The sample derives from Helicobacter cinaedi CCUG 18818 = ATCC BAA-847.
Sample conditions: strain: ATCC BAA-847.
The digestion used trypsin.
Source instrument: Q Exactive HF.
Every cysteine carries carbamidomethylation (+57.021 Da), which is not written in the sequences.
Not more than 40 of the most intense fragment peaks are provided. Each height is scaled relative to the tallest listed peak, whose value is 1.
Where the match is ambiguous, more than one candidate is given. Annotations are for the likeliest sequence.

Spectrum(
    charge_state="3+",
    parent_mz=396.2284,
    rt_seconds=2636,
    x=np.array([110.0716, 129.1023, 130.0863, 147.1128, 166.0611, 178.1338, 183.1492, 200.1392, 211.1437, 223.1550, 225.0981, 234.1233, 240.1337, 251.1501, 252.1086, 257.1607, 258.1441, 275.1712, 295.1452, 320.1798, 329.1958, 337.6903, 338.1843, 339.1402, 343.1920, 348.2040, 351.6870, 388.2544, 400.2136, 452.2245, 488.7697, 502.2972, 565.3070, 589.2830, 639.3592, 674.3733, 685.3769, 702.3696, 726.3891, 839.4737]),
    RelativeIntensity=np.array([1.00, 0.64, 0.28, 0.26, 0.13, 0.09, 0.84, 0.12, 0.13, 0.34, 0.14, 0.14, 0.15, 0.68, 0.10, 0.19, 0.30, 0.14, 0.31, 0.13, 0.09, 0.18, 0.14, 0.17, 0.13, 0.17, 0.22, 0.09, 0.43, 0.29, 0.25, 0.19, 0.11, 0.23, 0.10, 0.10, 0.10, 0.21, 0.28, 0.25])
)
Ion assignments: y1 +K 147.11, y2 +Q 275.17, y3 +I 388.25, y4 +N 502.30, y5 +H 639.36, y5 2+ 320.18, y6 +S 726.39, y7 +L 839.47, y8 2+ +H 488.77, b2 +PL 211.14, b3 +H 348.20, b6 +LSH 685.38, b6 2+ 343.19, b7 2+ +N 400.21, y1-H2O 129.10, y1-NH3 130.09, y2-H2O 257.16, y2-NH3 258.14, a2 183.15, int LH-CO 223.16, int SH 225.10, int LH 251.15, int HN 252.11, int HLS 338.18, int SHN 339.14, int LSHN 452.22, imm H 110.07
Candidate peptides:
#1 PLHLSHNIQK: 99%
Modifications: none
Calculated monoisotopic mass: 1185.6618 Da
Precursor mass error: +1.3 ppm
Intensity explained: 79%
Cleavages seen: 8 of 9
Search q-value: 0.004
Protein's organism: Helicobacter cinaedi
Observed mass: 1185.663 Da